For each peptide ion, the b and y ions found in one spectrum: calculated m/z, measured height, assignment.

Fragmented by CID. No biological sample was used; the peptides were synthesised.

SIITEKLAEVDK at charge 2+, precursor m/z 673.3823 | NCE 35
```text
> 201.123 6 = b2
> 262.140 17 = y2
> 314.207 6 = b3
> 361.208 17 = y3
> 393.242 2 = b7++
> 415.255 5 = b4
> 466.258 1 = y8++
> 490.251 17 = y4
> 493.282 3 = b9++
> 516.782 27 = y9++
> 542.816 4 = b10++
> 544.298 7 = b5
> 561.288 28 = y5
> 573.324 100 = y10++
> 629.866 9 = y11++
> 785.477 19 = b7
> 802.467 38 = y7
> 856.514 9 = b8
> 931.509 24 = y8
> 985.556 16 = b9
> 1032.557 56 = y9
> 1084.625 14 = b10
> 1145.641 29 = y10
> 1199.652 22 = b11
```

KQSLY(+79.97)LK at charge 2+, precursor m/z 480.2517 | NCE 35
```text
> 147.113 5 = y1
> 257.161 13 = b2
> 260.197 9 = y2
> 308.659 2 = y4++
> 344.193 2 = b3
> 407.199 13 = b6++
> 416.204 3 = y6++
> 457.277 5 = b4
> 503.227 14 = y3
> 616.311 11 = y4
> 700.307 10 = b5
> 703.343 100 = y5
> 813.391 56 = b6
> 831.401 12 = y6
```

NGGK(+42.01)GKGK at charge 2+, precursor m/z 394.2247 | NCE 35
```text
> 147.113 8 = y1
> 172.072 15 = b2
> 200.103 2 = b4++
> 204.134 33 = y2
> 229.093 15 = b3
> 280.182 4 = y5++
> 308.692 19 = y6++
> 332.229 4 = y3
> 337.203 100 = y7++
> 389.251 22 = y4
> 399.199 5 = b4
> 456.220 3 = b5
> 559.356 22 = y5
> 584.315 9 = b6
> 616.378 29 = y6
> 641.337 11 = b7
> 673.399 24 = y7
```

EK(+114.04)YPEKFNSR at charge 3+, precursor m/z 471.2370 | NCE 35
```text
> 262.151 13 = y2
> 326.182 21 = y5++
> 372.188 5 = b2
> 376.194 14 = y3
> 390.704 3 = y6++
> 439.230 100 = y7++
> 445.224 2 = b6++
> 518.759 9 = b7++
> 520.762 84 = y8++
> 523.262 41 = y4
> 535.251 3 = b3
> 575.780 2 = b8++
> 632.304 2 = b4
> 651.357 9 = y5
> 761.346 1 = b5
> 780.400 1 = y6
> 877.453 2 = y7
```

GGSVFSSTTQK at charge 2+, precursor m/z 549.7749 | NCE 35
```text
> 202.082 3 = b3
> 275.171 2 = y2
> 301.151 13 = b4
> 376.219 10 = y3
> 399.703 4 = y7++
> 448.219 21 = b5
> 449.237 8 = y8++
> 477.267 19 = y4
> 492.753 13 = y9++
> 521.264 15 = y10++
> 535.251 15 = b6
> 564.299 22 = y5
> 622.283 5 = b7
> 651.331 60 = y6
> 723.331 6 = b8
> 798.399 100 = y7
> 824.378 2 = b9
> 897.468 6 = y8
> 952.437 7 = b10
```

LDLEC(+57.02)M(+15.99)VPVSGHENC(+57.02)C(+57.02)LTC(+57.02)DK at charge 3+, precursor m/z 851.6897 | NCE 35
```text
> 342.202 3 = b3
> 471.245 4 = b4
> 523.218 3 = y4
> 631.276 4 = b5
> 636.302 2 = y5
> 668.758 4 = y10++
> 677.810 1 = b12++
> 697.268 9 = y11++
> 740.784 15 = y12++
> 742.331 4 = b13++
> 778.311 6 = b6
> 790.319 2 = y13++
> 796.333 2 = y6
> 799.353 2 = b14++
> 838.845 100 = y14++
> 877.379 11 = b7
> 879.368 3 = b15++
> 888.379 25 = y15++
> 956.363 1 = y7
> 961.897 26 = y16++
> 1015.926 1 = b17++
> 1041.912 72 = y17++
> 1070.406 4 = y8
> 1073.501 3 = b9
> 1106.433 30 = y18++
> 1146.465 1 = b19++
> 1160.533 2 = b10
> 1162.975 12 = y19++
> 1199.449 3 = y9
> 1220.489 4 = y20++
```